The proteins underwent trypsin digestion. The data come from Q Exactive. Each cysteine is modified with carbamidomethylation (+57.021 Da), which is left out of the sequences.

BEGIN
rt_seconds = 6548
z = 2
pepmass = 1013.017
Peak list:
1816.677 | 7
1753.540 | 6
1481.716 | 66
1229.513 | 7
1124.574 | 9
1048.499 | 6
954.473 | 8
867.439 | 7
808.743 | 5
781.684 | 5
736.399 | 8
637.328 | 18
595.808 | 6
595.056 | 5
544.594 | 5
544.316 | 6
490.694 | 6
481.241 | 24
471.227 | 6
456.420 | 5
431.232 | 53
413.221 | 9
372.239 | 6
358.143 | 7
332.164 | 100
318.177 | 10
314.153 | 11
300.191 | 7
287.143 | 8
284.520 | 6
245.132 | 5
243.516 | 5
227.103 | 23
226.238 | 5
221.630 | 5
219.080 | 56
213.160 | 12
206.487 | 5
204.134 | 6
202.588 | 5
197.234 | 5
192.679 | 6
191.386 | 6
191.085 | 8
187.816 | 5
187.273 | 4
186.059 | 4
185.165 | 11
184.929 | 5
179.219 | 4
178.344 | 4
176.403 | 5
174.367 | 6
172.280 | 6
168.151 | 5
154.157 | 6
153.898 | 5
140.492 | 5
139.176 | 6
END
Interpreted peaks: 204.134 (y2+ +GK); 318.177 (y3+ +N); 481.241 (y4+ +Y); 637.328 (y6+ +GV); 736.399 (y7+ +V); 867.439 (y8+ +M); 954.473 (y9+ +S); 1124.574 (y11+ +IG); 1481.716 (y14+ +PEM); 219.080 (b2+ +SM); 332.164 (b3+ +I); 431.232 (b4+ +V); 544.316 (b5+ +L); 314.153 (b3-H2O+); 413.221 (b4-H2O+); 191.085 (a2+); 185.165 (int. IV-CO); 213.160 (int. IV); 227.103 (int. PE); 245.132 (int. MI); 358.143 (int. PEM); 471.227 (int. LPEM)
Best candidate: SMIVLPEMIGSMVGVYNGK (confident)
Elemental formula: C89H149N21O26S3
Theoretical neutral mass: 2024.0145 Da
Measured neutral mass: 2024.019 Da
Order taken from the database: S1-M2, P6-M8, I9-G10, G14-V15, G18-K19